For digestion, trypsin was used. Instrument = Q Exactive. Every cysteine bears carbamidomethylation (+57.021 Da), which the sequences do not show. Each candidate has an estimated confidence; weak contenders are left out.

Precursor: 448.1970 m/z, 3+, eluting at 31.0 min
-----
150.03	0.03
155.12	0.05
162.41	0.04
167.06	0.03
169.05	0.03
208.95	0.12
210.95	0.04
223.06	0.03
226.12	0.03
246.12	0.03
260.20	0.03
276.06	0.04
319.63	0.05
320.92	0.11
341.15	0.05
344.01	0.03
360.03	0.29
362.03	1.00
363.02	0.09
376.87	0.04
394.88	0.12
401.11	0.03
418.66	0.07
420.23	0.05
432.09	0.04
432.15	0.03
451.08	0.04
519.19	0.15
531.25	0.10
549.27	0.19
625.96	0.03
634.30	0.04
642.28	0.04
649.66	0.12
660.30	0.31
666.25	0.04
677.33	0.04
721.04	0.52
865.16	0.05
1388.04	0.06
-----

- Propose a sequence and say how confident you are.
  - DKDCFQECLK (confidence 0.99)

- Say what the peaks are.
  660.30 (y(5)-NH3+); 549.27 (y(4)+); 519.19 (b(4)+); 531.25 (y(4)-H2O+); 341.15 (b(3)-H2O+); 420.23 (y(3)+); 666.25 (b(5)+); 677.33 (y(5)+); 260.20 (y(2)+); 226.12 (b(2)-H2O+)